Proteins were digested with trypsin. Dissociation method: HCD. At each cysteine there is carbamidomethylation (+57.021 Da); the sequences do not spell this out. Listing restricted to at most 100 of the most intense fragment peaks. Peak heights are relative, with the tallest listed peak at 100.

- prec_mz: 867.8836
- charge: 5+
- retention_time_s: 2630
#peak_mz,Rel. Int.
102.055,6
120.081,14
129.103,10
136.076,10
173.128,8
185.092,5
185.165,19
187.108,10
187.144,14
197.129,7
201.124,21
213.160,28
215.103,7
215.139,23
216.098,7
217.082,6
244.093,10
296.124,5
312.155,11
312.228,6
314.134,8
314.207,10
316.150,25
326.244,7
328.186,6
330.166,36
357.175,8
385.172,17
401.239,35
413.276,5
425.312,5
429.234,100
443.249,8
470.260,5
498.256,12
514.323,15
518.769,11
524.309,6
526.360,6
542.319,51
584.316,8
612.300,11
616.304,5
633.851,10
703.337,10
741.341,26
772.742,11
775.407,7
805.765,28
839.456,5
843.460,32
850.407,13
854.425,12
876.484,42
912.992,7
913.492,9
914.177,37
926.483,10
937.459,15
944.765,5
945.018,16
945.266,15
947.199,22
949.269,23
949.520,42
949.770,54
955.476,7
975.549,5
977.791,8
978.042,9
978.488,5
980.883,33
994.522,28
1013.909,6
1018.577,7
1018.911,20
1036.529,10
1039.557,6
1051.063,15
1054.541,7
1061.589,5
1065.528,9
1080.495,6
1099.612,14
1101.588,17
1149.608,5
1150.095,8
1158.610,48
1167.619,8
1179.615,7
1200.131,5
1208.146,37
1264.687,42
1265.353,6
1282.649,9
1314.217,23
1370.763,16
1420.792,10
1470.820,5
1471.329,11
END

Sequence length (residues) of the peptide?
Residue count: 38.

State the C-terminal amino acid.
Arginine (R).

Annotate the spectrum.
ion	m/z
immonium E	102.055
immonium F	120.081
immonium Y	136.076
TV-CO internal	173.128
PS internal	185.092
VI-CO internal	185.165
DV-CO internal	187.108
a2+	187.144
b2-H2O+	197.129
TV internal	201.124
VI internal	213.160
DV internal	215.103
b2+	215.139
NT internal	216.098
TD internal	217.082
NE internal	244.093
PSE-H2O internal	296.124
b3-H2O+	312.155
VLV internal	312.228
PSE internal	314.134
LTV internal	314.207
TDV internal	316.150
LVL internal	326.244
DVI internal	328.186
b3+	330.166
INE internal	357.175
PSEA internal	385.172
a4+	401.239
TVLV internal	413.276
VLVL internal	425.312
b4+	429.234
ELTV internal	443.249
INEL internal	470.260
PSEAI internal	498.256
a5+	514.323
b5-H2O+	524.309
b5+	542.319
PSEAIN internal	612.300
y5+	616.304
y6+	703.337
y19+++	772.742
y13++	775.407
y20+++	805.765
y14++	839.456
y21+++	843.460
y7+	850.407
y22+++	876.484
y15++	912.992
y15++ 13C	913.492
y23+++	914.177
b9+	926.483
y24+++	947.199
y25+++	980.883
y16++	994.522
y26+++	1018.577
y26+++ 13C	1018.911
y17++	1051.063
y27+++	1061.589
y9+	1065.528
y28+++	1099.612
y18++	1101.588
y19-H2O++	1149.608
y19-NH3++	1150.095
y19++	1158.610
y20++	1208.146
y21++	1264.687
y33+++	1265.353
b12+	1282.649
y22++	1314.217
y23++	1370.763
y25++	1470.820
y25++ 13C	1471.329

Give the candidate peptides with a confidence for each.
ITDVIPSEAINELTVLVLVNTIYFKGLWKSKFSPENTR
How sure: secure, 99%